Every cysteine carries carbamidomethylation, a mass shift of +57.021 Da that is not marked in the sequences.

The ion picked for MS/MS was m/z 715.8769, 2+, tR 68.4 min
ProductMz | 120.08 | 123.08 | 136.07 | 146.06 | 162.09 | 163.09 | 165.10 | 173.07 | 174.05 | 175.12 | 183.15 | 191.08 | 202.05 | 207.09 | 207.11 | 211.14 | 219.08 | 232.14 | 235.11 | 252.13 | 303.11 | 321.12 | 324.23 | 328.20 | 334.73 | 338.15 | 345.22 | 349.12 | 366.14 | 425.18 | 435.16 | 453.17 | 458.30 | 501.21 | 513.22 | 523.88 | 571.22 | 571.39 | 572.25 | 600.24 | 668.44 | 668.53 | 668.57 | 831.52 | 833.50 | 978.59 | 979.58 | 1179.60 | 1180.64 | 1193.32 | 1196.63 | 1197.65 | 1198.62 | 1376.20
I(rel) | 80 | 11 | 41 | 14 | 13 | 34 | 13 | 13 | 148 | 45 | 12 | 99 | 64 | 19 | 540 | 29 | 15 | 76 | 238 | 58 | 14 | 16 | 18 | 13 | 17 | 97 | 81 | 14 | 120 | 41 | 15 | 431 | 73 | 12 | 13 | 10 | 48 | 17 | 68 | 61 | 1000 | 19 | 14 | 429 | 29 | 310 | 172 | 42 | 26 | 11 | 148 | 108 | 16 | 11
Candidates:
- SFW[+31.9898]FYPIILGR | probable
Modified residues: dioxidation on W3
Formula: C72H99N15O16
Intensity explained: 80%
Bonds covered: 9 of 10
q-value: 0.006
Observed mass: 1429.739 Da
Fragment ions: 120.08 imm(F), 136.07 imm(Y), 175.12 y1, 183.15 int. PI-CO, 207.11 a2, 211.14 int. PI, 232.14 y2, 235.11 b2, 324.23 int. PII, 328.20 y3-NH3, 334.73 y6(2+), 338.15 int. FW[+31.9898]-CO, 345.22 y3, 366.14 int. FW[+31.9898], 425.18 a3, 435.16 b3-H2O, 453.17 b3, 458.30 y4, 571.39 y5, 572.25 a4, 600.24 b4, 668.44 y6, 831.52 y7, 978.59 y8, 1179.60 y9-NH3, 1196.63 y9

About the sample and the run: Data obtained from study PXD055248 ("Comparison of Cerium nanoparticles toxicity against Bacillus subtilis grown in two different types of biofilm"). Biological source: Bacillus subtilis. Recorded for this sample: strain: NCIB3610. Enzyme used for proteolysis: trypsin. Acquisition was done on Q Exactive.